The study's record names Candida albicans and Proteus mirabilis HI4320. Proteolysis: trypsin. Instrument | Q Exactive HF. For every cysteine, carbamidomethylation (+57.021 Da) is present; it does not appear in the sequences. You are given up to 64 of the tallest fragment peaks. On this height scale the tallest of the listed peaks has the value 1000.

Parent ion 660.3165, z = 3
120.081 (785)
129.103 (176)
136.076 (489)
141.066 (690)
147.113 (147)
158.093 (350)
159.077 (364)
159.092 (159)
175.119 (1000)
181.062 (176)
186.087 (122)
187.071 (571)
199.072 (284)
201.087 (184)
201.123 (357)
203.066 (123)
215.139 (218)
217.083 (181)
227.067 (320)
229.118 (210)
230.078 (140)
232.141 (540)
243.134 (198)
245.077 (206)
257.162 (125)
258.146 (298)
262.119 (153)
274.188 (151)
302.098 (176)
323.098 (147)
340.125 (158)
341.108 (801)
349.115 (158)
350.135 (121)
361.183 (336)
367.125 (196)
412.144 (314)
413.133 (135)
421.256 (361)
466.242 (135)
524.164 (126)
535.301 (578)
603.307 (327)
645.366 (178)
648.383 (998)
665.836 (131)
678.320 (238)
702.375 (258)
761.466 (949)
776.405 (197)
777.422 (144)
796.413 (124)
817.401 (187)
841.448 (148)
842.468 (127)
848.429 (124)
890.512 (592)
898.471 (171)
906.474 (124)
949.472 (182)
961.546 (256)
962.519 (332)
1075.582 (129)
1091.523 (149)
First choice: ADSDFLLERDDVIEEGR (high, 99%)
Modified residues: none | Precursor mass error: -0.1 ppm | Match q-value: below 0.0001 | Stretches of unproven order: A1-D2, S3-L6, L7-D10, I13-E14
Annotated peaks: 120.081: F immonium, 158.093: y1-NH3+, 159.077: a2+, 175.119: y1+, 187.071: b2+, 232.141: y2+, 350.135: internal SDF, 361.183: y3+, 603.307: y5+, 665.836: y11++, 702.375: y6+, 817.401: y7+